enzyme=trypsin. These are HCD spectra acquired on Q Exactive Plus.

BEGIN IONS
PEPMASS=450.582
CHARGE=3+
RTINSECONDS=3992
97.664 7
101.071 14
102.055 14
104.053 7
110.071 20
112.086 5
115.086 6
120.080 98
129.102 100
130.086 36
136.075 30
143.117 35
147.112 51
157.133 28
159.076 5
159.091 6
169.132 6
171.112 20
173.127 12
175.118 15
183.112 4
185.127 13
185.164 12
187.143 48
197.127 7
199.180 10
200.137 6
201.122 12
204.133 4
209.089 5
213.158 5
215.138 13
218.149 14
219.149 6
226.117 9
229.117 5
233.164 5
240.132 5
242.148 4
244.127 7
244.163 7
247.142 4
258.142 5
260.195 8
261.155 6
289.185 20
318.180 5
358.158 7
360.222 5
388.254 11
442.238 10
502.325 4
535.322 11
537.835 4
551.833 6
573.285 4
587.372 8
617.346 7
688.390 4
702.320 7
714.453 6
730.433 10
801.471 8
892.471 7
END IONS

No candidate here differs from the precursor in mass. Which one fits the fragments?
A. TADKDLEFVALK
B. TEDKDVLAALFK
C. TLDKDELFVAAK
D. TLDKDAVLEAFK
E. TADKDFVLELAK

C: TLDKDELFVAAK.

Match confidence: secure
Peak assignments:
- y1-18, 129.102
- imm(F), 120.080
- y1, 147.112
- a2, 187.143
- y1-17, 130.086
- y3, 289.185
- y2, 218.149
- imm(E), 102.055
- b2, 215.138
- y2-17, 201.122
- y4, 388.254
- y5, 535.322
- b2-18, 197.127
- y8, 892.471
- b6, 702.320
- internal-DEL, 358.158
- y2-18, 200.137
- internal-FVA, 318.180
- b5, 573.285
- internal-VAA, 242.148